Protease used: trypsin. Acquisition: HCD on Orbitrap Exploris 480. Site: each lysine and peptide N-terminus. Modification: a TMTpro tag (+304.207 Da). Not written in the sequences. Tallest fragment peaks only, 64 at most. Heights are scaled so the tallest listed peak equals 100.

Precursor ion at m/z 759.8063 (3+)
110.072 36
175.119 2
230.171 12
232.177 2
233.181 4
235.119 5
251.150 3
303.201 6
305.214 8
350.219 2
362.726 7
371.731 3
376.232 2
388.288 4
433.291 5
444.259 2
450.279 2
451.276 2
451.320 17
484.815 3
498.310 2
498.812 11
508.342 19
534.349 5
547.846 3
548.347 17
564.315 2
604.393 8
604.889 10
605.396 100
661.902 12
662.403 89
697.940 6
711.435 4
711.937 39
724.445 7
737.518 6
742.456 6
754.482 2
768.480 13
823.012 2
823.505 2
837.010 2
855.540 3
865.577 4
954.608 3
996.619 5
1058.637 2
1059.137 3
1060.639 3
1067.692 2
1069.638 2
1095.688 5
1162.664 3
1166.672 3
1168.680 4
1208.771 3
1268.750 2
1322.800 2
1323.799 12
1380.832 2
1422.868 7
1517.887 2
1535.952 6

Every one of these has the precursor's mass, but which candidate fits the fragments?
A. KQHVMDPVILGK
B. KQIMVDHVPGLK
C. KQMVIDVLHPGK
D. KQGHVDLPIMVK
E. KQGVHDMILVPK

Option C, KQMVIDVLHPGK.

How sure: very strong
Annotated peaks: Imm-H = 110.072 | int(HP) = 235.119 | int(LH) = 251.150 | y3++ = 303.201 | tag ion = 305.214 | int(VLH) = 350.219 | y4++ = 371.731 | b2++ = 433.291 | y1 = 451.320 | b3++ = 498.812 | y2 = 508.342 | b4++ = 548.347 | b5++ = 604.889 | y3 = 605.396 | b6++ = 662.403 | b7++ = 711.937 | y4-H2O = 724.445 | b1 = 737.518 | y4 = 742.456 | b8++ = 768.480 | b9++ = 837.010 | y5 = 855.540 | b2 = 865.577 | y6 = 954.608 | b3 = 996.619 | a4 = 1067.692 | y7 = 1069.638 | b4 = 1095.688 | b5 = 1208.771 | b6 = 1323.799 | b7 = 1422.868 | b8 = 1535.952